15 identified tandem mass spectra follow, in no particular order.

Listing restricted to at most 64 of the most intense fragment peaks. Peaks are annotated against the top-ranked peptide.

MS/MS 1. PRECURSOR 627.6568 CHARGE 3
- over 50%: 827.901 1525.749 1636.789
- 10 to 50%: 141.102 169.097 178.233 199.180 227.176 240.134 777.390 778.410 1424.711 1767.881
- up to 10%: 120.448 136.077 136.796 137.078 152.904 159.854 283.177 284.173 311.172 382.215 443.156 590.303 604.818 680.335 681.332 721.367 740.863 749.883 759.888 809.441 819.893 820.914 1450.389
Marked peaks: 809.441 y7 | 604.818 y10++ | 1424.711 y12 | 1525.749 y13 | 827.901 y14++ | 1767.881 y15 | 227.176 b2 | 1636.789 y14-H2O | 199.180 a2
Top hit: LLETTDRQDAAQHNLR - good, 90%
Formula: C77H129N27O28
Residues the ladder does not order: T5-D6, R7-D9, A10-R16

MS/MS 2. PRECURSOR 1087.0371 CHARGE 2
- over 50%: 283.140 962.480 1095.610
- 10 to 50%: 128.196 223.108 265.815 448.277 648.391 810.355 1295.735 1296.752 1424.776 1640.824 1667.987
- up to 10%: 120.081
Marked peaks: 448.277 y4 | 648.391 y6 | 1095.610 y10 | 1295.735 y12 | 1424.776 y13 | 1640.824 y15 | 223.108 a2 | 283.140 internal PGQ | 120.081 immonium F
Top hit: SYPGQSEESIFSNVSITTVK - good, 90%
Formula: C95H149N23O35
Residues the ladder does not order: S1-Q5, S6-E7, S9-I10, F11-V14, S15-I16, T17-K20

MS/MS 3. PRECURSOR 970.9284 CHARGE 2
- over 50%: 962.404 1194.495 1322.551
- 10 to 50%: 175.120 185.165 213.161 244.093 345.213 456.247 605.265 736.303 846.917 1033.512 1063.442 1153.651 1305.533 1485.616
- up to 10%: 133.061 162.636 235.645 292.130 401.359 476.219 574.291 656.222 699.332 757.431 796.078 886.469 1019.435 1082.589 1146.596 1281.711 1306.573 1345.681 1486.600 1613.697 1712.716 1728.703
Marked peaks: 175.120 y1 | 605.265 y4 | 736.303 y5 | 962.404 y7 | 1063.442 y8 | 1194.495 y9 | 1322.551 y10 | 1485.616 y11 | 1613.697 y12 | 1728.703 y13 | 213.161 b2 | 456.247 b4 | 1305.533 y10-NH3 | 185.165 a2 | 244.093 internal DQ | 292.130 internal QY
Top hit: VIDQYQMTPEMWEDR - firm, 99%
Formula: C84H125N21O28S2
Residues the ladder does not order: V1-I2, P9-E10, W12-D14

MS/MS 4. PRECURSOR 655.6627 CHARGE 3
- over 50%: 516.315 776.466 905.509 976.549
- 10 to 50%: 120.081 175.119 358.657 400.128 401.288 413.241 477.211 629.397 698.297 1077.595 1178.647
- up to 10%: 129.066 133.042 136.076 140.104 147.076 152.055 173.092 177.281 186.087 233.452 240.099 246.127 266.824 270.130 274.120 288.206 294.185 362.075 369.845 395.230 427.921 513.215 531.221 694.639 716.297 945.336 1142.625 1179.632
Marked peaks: 175.119 y1 | 288.206 y2 | 401.288 y3 | 516.315 y4 | 629.397 y5 | 776.466 y6 | 905.509 y7 | 976.549 y8 | 1077.595 y9 | 1178.647 y10 | 531.221 b4 | 716.297 b6 | 240.099 b2-H2O | 400.128 b3-H2O | 513.215 b4-H2O | 698.297 b6-H2O | 173.092 internal AT | 186.087 internal NA | 246.127 internal C[Carbamidomethyl]I-CO | 274.120 internal C[Carbamidomethyl]I | 120.081 immonium F | 133.042 immonium C(cam)
Top hit: EQC[Carbamidomethyl]INAATTAEFIDLLR - firm, 99%
Formula: C84H137N23O29S
Residues the ladder does not order: E1-I4, N5-A6

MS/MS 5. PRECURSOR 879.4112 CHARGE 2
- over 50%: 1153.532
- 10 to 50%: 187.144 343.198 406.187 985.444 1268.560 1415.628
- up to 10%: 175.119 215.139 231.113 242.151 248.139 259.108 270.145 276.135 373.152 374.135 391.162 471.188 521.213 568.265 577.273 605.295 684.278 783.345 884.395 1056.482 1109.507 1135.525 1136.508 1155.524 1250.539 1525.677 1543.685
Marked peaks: 175.119 y1 | 406.187 y3 | 521.213 y4 | 684.278 y5 | 783.345 y6 | 884.395 y7 | 985.444 y8 | 1056.482 y9 | 1153.532 y10 | 577.273 y10++ | 1268.560 y11 | 1415.628 y12 | 1543.685 y13 | 215.139 b2 | 343.198 b3 | 605.295 b5 | 1135.525 y10-H2O | 1136.508 y10-NH3 | 568.265 y10-H2O++ | 1250.539 y11-H2O | 1525.677 y13-H2O | 187.144 a2 | 242.151 internal IQ | 248.139 internal QF-CO | 270.145 internal PAT | 276.135 internal QF | 391.162 internal QFD
Top hit: TIQFDPATTVYDAC[Carbamidomethyl]R - firm, 99%
Formula: C76H116N20O26S
Residues the ladder does not order: T1-I2, A13-C14

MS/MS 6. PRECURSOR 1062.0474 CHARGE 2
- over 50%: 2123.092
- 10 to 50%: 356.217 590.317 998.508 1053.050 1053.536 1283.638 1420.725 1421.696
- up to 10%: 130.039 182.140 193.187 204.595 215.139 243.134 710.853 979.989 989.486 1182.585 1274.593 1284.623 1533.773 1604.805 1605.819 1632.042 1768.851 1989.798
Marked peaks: 1182.585 y10 | 1283.638 y11 | 710.853 y12++ | 1533.773 y13 | 1604.805 y14 | 243.134 b2 | 356.217 b3 | 590.317 b5 | 979.989 b17-H2O++ | 215.139 a2 | 1053.050 parent-H2O++ | 1053.536 parent-NH3++ | 2123.092 parent | 1605.819 y14 iso1
Top hit: EIIYALHTHNIRPDSTDK - good, 90%
Formula: C93H147N27O30
Residues the ladder does not order: E1-I2, H9-K18

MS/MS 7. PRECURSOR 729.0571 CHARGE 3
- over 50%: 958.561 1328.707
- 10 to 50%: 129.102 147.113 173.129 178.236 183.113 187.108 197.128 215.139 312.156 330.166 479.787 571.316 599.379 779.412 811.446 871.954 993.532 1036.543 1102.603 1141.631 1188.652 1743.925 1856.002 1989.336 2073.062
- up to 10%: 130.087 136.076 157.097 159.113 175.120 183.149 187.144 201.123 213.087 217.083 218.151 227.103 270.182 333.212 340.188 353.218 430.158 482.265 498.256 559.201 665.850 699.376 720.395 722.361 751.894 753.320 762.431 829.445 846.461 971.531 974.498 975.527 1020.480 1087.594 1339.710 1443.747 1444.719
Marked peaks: 147.113 y1 | 333.212 y3 | 811.446 y7 | 974.498 y8 | 1102.603 y9 | 1328.707 y11 | 1443.747 y12 | 722.361 y12++ | 871.954 y15++ | 1856.002 y16 | 1036.543 y18++ | 201.123 b2 | 330.166 b3 | 129.102 y1-H2O | 130.087 y1-NH3 | 215.139 y4-NH3++ | 183.113 b2-H2O | 312.156 b3-H2O | 173.129 a2 | 159.113 internal SV-CO | 187.108 internal SV | 213.087 internal DP | 217.083 internal SE | 227.103 internal PE | 136.076 immonium Y
Top hit: LSEISVIDPEKYPHMLSVK - firm, 99%
Formula: C99H161N23O30S
Residues the ladder does not order: S5-I7, P9-E10, P13-L16, S17-V18

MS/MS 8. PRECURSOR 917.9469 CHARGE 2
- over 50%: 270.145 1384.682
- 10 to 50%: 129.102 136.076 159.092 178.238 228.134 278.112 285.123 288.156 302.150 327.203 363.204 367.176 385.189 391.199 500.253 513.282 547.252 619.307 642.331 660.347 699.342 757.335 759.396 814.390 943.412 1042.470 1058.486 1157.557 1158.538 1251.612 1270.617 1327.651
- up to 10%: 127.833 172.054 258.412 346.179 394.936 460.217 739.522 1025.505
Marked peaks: 302.150 y2 | 500.253 y4 | 1058.486 y9 | 1157.557 y10 | 1270.617 y11 | 1327.651 y12 | 1384.682 y13 | 288.156 b3 | 385.189 y3-H2O | 270.145 b3-H2O | 547.252 b6-H2O | 660.347 b7-H2O | 759.396 b8-H2O | 228.134 internal GGL | 278.112 internal YGG | 327.203 internal KPT | 391.199 internal LYGG | 513.282 internal KPTW | 136.076 immonium Y | 159.092 immonium W
Top hit: SSLYGGLVEDGEKPTWP - firm, 99%
Formula: C83H123N19O28
Residues the ladder does not order: S1-L3, E9-K13, P14-T15, W16-P17

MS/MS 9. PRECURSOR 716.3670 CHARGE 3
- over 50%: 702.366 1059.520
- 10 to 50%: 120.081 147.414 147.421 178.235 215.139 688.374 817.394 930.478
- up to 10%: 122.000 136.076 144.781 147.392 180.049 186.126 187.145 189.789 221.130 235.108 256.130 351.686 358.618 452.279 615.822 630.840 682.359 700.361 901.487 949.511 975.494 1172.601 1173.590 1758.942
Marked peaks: 702.366 y6 | 351.686 y6++ | 817.394 y7 | 930.478 y8 | 1059.520 y9 | 1172.601 y10 | 215.139 b2 | 700.361 b6 | 975.494 b8 | 187.145 a2 | 120.081 immonium F
Top hit: TLQQQTFQIEIDPEETVK - good, 90%
Formula: C94H151N23O34
Residues the ladder does not order: T1-L2, Q3-T6, F7-Q8, P13-K18

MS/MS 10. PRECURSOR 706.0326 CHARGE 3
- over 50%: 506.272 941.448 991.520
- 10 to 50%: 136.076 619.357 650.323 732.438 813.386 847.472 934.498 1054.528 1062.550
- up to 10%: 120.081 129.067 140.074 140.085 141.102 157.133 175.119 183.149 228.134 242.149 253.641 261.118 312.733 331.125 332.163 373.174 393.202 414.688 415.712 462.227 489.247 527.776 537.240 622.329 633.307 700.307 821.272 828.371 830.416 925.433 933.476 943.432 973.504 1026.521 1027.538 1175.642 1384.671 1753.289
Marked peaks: 175.119 y1 | 506.272 y4 | 253.641 y4++ | 619.357 y5 | 732.438 y6 | 847.472 y7 | 934.498 y8 | 991.520 y9 | 1062.550 y10 | 1175.642 y11 | 228.134 b2 | 537.240 b5 | 650.323 b6 | 813.386 b7 | 941.448 b8 | 1054.528 b9 | 527.776 b9++ | 489.247 y4-NH3 | 973.504 y9-H2O | 633.307 b6-NH3 | 462.227 b8-H2O++ | 622.329 a6 | 129.067 internal AG | 242.149 internal QL | 331.125 internal AGSD | 332.163 internal PYA | 373.174 internal GSDI | 136.076 immonium Y
Top hit: LNGHDIYQLAGSDIIPYAR - firm, 99%
Formula: C95H146N26O29
Residues the ladder does not order: L1-N2, G3-D5, P16-A18

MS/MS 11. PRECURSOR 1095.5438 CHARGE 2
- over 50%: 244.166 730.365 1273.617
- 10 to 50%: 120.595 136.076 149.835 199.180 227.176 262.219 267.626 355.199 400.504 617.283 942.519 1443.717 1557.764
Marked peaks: 244.166 y2 | 617.283 y5 | 730.365 y6 | 942.519 y8 | 1273.617 y11 | 1443.717 y13 | 1557.764 y14 | 227.176 b2 | 355.199 y3-H2O | 199.180 a2 | 136.076 immonium Y
Top hit: IIYNENGITDDLVIEDEPK - good, 90%
Formula: C96H152N22O36
Residues the ladder does not order: Y3-E5, G7-I8, T9-D11, L12-V13, E15-E17, P18-K19

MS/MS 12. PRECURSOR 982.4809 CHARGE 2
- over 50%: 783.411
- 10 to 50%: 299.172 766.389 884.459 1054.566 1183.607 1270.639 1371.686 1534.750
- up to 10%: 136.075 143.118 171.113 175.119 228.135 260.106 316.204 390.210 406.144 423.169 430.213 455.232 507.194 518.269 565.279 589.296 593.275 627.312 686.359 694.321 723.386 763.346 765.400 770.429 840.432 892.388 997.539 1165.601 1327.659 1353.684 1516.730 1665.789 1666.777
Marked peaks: 175.119 y1 | 390.210 y4 | 518.269 y6 | 686.359 y8 | 783.411 y9 | 884.459 y10 | 997.539 y11 | 1054.566 y12 | 1183.607 y13 | 1270.639 y14 | 1371.686 y15 | 1534.750 y16 | 1665.789 y17 | 171.113 b2 | 299.172 b3 | 430.213 b4 | 593.275 b5 | 694.321 b6 | 765.400 y9-H2O | 766.389 y9-NH3 | 1165.601 y13-H2O | 627.312 y14-NH3++ | 1353.684 y15-H2O | 1516.730 y16-H2O | 763.346 b7-H2O | 892.388 b8-H2O | 143.118 a2 | 565.279 a5 | 228.135 internal VQ | 260.106 internal QM | 423.169 internal QMY | 136.075 immonium Y
Top hit: AVQMYTSEGLTPPAGAGASR - firm, 99%
Formula: C83H134N24O29S
Residues the ladder does not order: A1-V2, P13-A14, G15-A16, G17-S19

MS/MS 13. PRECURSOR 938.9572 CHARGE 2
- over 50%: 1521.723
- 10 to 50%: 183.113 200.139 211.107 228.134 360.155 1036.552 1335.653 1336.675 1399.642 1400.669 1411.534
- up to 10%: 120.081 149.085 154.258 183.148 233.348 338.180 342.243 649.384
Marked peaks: 649.384 y5 | 1036.552 y8 | 1521.723 y13 | 228.134 b2 | 211.107 b2-NH3 | 338.180 b3-H2O | 200.139 a2 | 120.081 immonium F
Top hit: QVQPDDASWNSFEILK - good, 90%
Formula: C84H125N21O28
Residues the ladder does not order: Q1-V2, P4-S8, W9-S11, F12-K16

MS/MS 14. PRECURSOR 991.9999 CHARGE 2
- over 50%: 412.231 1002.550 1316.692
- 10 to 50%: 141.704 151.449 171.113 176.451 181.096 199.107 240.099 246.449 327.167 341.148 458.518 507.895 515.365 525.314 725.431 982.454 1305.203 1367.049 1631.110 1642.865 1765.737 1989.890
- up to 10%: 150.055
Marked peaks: 412.231 y3 | 525.314 y4 | 725.431 y6 | 1002.550 y8 | 1316.692 y11 | 1642.865 y14 | 240.099 b2 | 341.148 b3 | 171.113 internal TP-CO | 181.096 internal TP-H2O | 199.107 internal TP | 327.167 internal QTP
Top hit: [Gln->pyro-Glu]-QQTPTQSNIYNSLLHQK - good, 90%
Formula: C86H135N25O29
Residues the ladder does not order: Q1-Q2, P4-Q6, S7-I9, Y10-N11, S12-L13, H15-K17

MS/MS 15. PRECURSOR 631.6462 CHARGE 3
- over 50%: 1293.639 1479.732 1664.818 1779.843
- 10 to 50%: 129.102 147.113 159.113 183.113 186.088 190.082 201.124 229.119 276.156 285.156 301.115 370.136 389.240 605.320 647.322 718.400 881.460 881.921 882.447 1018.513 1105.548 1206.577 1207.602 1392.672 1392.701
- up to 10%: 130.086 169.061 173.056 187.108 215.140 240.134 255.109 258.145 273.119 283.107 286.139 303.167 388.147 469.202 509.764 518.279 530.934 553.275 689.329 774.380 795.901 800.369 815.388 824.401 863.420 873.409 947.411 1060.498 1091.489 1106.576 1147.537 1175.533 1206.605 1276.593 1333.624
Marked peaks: 147.113 y1 | 276.156 y2 | 389.240 y3 | 518.279 y4 | 605.320 y5 | 718.400 y6 | 881.460 y7 | 1018.513 y8 | 509.764 y8++ | 1105.548 y9 | 553.275 y9++ | 1206.605 y10 | 1293.639 y11 | 647.322 y11++ | 1392.701 y12 | 1479.732 y13 | 1664.818 y15 | 1779.843 y16 | 229.119 b2 | 286.139 b3 | 1175.533 b11 | 129.102 y1-H2O | 130.086 y1-NH3 | 1276.593 y11-NH3 | 824.401 y15-NH3++ | 881.921 y16-NH3++ | 201.124 a2 | 258.145 a3 | 1147.537 a11 | 159.113 internal SV-CO | 173.056 internal DG | 186.088 internal GQ | 187.108 internal SV | 255.109 internal GQS-H2O | 273.119 internal GQS | 301.115 internal DGQ | 388.147 internal DGQS | 1207.602 y10 iso1
Top hit: IDGQSVSTSHYLSELEK - firm, 99%
Formula: C81H129N21O31
Residues the ladder does not order: none

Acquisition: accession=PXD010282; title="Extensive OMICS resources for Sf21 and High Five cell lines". The study covers Spodoptera frugiperda and Trichoplusia ni. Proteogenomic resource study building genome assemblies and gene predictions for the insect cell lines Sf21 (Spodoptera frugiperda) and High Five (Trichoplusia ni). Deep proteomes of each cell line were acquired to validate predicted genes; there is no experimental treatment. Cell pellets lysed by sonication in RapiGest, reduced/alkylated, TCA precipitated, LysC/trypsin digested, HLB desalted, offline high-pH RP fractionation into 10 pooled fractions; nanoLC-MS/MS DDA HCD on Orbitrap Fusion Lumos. Proteolysis: trypsin. The software merged each recognised isotope cluster into one peak at charge 1.